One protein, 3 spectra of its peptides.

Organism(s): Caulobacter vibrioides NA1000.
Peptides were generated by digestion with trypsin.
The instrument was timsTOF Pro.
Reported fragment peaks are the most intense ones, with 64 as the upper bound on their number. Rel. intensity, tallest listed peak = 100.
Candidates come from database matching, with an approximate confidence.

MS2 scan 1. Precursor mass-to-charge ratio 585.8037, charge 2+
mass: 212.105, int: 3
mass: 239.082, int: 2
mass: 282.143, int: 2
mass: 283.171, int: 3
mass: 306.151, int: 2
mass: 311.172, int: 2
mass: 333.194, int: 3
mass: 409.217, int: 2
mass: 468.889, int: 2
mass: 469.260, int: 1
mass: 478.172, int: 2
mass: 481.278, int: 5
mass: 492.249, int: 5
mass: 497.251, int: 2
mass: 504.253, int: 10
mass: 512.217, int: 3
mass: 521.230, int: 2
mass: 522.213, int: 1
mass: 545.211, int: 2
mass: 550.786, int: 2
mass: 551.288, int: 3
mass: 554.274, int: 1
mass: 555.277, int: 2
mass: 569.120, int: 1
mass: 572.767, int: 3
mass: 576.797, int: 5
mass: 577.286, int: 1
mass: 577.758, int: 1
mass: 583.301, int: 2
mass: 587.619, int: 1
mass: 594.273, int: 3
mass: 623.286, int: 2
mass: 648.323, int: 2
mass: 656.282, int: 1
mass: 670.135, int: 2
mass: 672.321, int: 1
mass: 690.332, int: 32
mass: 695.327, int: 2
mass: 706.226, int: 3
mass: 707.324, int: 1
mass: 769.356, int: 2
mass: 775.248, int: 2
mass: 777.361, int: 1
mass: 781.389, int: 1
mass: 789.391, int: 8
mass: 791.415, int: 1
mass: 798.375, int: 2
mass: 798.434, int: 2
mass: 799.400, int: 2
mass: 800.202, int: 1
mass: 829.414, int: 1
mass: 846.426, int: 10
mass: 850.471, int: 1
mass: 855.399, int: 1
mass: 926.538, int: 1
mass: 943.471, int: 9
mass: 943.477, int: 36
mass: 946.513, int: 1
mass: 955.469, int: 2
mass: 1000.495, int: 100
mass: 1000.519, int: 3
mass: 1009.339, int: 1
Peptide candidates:
#1 AVGPGVWNGWK (0.99)
Labelled peaks: int VGPG = 311.172; y2 = 333.194; b6 = 481.278; y9-NH3 2+ = 492.249; y4 = 504.253; int PGVWN = 554.274; precursor-H2O 2+ = 576.797; precursor-NH3 2+ = 577.286; y5 = 690.332; b8 = 781.389; y6 = 789.391; y7-NH3 = 829.414; y7 = 846.426; y8 = 943.477; y9 = 1000.495

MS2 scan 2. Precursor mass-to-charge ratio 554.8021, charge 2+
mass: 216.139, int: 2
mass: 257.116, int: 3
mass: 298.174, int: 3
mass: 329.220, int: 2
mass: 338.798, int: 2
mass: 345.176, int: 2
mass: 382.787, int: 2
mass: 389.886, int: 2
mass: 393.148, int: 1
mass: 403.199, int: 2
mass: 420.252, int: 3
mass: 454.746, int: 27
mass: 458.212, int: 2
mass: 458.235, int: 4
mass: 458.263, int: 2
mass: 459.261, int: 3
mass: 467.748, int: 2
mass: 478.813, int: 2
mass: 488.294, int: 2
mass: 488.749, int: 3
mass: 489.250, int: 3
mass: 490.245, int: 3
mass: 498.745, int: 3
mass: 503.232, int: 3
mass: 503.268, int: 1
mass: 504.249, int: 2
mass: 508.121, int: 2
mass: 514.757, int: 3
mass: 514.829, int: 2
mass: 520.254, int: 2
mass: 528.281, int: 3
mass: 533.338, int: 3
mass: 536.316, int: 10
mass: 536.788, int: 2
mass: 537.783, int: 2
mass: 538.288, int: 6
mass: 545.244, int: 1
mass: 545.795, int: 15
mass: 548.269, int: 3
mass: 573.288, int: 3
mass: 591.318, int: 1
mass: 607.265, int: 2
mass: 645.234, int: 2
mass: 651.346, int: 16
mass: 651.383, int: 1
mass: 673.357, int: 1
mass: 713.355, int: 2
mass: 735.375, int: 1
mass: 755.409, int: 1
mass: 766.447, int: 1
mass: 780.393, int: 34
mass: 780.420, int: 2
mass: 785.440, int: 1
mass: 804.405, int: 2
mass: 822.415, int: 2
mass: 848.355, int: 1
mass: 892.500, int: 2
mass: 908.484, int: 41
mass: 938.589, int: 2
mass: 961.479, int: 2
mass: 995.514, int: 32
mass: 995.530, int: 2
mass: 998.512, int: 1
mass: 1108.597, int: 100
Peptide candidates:
#1 LSKEDFTIR (0.99)
Labelled peaks: b3 = 329.220; int SKE = 345.176; y7 2+ = 454.746; b4 = 458.263; b8 2+ = 467.748; y4 = 536.316; precursor-H2O 2+ = 545.795; b5 = 573.288; y5 = 651.346; y6 = 780.393; y7 = 908.484; y8 = 995.514; precursor = 1108.597

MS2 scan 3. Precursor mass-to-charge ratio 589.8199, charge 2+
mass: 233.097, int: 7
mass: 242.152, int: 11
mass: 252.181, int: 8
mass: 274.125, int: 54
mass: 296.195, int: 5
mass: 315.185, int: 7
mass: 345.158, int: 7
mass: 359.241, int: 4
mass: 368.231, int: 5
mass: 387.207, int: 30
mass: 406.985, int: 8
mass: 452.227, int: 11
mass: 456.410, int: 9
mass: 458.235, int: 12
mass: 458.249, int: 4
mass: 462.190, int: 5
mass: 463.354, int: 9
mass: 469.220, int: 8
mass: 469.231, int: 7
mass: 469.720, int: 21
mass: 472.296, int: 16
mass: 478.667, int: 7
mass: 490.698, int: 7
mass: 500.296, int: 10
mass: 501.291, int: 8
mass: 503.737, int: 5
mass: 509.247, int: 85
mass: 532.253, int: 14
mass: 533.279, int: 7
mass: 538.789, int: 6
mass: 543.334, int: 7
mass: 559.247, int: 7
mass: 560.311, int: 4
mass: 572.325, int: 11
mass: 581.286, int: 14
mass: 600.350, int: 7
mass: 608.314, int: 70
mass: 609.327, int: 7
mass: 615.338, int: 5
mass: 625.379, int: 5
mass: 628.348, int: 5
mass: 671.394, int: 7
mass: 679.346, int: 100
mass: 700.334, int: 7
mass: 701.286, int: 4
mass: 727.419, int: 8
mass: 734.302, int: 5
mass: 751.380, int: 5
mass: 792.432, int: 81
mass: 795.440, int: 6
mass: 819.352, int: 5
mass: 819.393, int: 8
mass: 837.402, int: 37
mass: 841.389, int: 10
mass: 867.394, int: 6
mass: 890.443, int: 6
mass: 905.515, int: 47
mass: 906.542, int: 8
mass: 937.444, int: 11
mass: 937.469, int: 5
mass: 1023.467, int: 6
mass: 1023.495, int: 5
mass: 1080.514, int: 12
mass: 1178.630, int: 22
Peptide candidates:
#1 LC[Carbamidomethyl]LLAVGGYGR (0.99)
Labelled peaks: b2 = 274.125; b3 = 387.207; y4 = 452.227; a4 = 472.296; b4 = 500.296; y5 = 509.247; y10 2+ = 533.279; y6 = 608.314; y7 = 679.346; b7 = 727.419; y8 = 792.432; y9 = 905.515; precursor = 1178.630

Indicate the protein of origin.
Bifunctional uridylyltransferase/uridylyl-removing enzyme (glnD, B8GWX0).

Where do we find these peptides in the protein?
LCLLAVGGYGR (104-114), LSKEDFTIR (168-176), AVGPGVWNGWK (628-638).

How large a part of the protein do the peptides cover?
The coverage comes to 31 of 940 residues, or 3%.